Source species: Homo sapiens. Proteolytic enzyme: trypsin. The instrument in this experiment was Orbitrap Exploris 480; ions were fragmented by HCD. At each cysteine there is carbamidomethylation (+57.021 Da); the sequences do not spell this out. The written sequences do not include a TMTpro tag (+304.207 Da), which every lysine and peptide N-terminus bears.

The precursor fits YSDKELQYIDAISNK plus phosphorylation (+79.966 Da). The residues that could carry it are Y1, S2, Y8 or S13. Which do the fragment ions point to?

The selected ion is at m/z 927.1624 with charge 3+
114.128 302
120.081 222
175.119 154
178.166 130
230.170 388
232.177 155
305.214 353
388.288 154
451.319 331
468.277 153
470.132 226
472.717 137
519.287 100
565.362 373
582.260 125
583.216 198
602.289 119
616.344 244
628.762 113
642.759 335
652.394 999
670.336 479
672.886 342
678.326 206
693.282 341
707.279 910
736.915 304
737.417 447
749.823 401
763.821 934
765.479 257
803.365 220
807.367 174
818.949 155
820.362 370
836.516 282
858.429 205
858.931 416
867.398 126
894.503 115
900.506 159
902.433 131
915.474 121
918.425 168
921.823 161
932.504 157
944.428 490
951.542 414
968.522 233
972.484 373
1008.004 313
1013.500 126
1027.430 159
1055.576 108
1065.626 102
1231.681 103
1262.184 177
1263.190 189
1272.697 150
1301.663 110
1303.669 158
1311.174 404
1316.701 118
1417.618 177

The site of modification is Y8; the peptide is YSDKELQY[Phospho]IDAISNK. The observation of y3 at 652.394, y6 at 951.542 and b10++ at 972.484 is consistent with Y8 and inconsistent with S13. The modification must be on Y8, not on S2, to fit b3 at 670.336, b6++ at 672.886 and b7++ at 736.915. Y8, not Y1, is consistent with b3 at 670.336, b6++ at 672.886 and b7++ at 736.915.

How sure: 0.99
Explained peaks: whole tag 305.214, y1 451.319, b1 468.277, y2 565.362, b5++ 616.344, y3 652.394, b3 670.336, b6++ 672.886, b7++ 736.915, b7++ 13C 737.417, y4 765.479, y5 836.516, b8++ 858.429, b8++ 13C 858.931, precursor-H3PO4+++ 894.503, y6 951.542, b10++ 972.484, b11++ 1008.004, y12++ 1055.576, b5 1231.681